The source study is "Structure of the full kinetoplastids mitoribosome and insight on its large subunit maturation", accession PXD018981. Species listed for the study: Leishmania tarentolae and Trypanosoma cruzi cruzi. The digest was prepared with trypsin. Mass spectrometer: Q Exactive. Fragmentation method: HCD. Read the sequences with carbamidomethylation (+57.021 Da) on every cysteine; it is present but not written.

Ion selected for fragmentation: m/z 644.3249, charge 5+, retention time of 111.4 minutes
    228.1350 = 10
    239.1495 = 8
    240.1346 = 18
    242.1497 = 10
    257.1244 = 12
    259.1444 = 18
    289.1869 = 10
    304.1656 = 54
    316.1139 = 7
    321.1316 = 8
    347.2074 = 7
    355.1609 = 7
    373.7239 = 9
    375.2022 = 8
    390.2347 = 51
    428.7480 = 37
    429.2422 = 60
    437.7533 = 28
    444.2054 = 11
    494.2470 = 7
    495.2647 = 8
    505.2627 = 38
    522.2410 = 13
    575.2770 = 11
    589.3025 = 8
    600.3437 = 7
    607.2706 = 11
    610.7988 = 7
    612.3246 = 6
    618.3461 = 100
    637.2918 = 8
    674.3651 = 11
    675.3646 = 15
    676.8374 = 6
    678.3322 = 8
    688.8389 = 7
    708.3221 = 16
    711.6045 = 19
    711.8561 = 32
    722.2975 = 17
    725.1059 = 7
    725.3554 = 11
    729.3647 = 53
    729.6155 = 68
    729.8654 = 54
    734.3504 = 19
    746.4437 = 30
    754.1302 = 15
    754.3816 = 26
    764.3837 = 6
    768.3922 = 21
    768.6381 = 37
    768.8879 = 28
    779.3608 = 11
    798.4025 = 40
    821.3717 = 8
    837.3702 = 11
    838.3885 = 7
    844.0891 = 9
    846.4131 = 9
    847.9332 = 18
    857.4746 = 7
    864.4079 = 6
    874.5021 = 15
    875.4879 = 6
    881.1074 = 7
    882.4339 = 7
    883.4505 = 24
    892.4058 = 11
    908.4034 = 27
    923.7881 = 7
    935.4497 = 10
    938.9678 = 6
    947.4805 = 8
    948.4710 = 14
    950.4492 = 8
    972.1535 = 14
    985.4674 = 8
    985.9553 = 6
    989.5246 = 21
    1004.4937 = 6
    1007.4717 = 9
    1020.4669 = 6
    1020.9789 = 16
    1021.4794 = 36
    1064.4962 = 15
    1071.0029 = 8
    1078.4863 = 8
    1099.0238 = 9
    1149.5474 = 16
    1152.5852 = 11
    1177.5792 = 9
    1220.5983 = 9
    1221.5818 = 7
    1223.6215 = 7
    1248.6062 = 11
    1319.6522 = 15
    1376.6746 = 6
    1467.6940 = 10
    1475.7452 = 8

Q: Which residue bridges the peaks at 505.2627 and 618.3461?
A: A difference of 113.0834 is observed; it matches leucine or isoleucine (L/I), residue mass 113.0841.

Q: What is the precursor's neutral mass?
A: That works out to 3216.588 Da: (m/z − 1.00728) × 5.

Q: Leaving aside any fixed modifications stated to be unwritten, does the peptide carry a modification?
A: No.

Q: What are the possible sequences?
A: FGVAGQQHWAELQAVKDEAYDQKLDTAAK
Match probability: 0.99

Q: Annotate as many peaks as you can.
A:
internal GVA: 228.1350
internal LQ: 242.1497
internal QQ: 257.1244
y3+: 289.1869
b3+: 304.1656
internal DEA: 316.1139
a4+: 347.2074
y7++: 373.7239
b4+: 375.2022
y4+: 390.2347
y8-H2O++: 428.7480
y8-NH3++: 429.2422
y8++: 437.7533
internal KDEA: 444.2054
y9++: 495.2647
y5+: 505.2627
y16+++: 589.3025
y6+: 618.3461
y12++: 676.8374
y13++: 734.3504
y7+: 746.4437
y14++: 798.4025
y22+++: 844.0891
y15++: 847.9332
y8-NH3+: 857.4746
y8+: 874.5021
y16++: 883.4505
y17-NH3++: 938.9678
y17++: 947.4805
y25+++: 948.4710
y26+++: 972.1535
y9+: 989.5246
b10-H2O+: 1064.4962
y10+: 1152.5852
y11+: 1223.6215
y13+: 1467.6940

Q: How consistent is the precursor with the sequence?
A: The theoretical value, m/z 644.3241, yields a relative error of +1.3 ppm.

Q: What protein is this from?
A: Trichohyalin (LtaPh_2210000, A0A640KG94, Leishmania tarentolae), residues 207 to 235.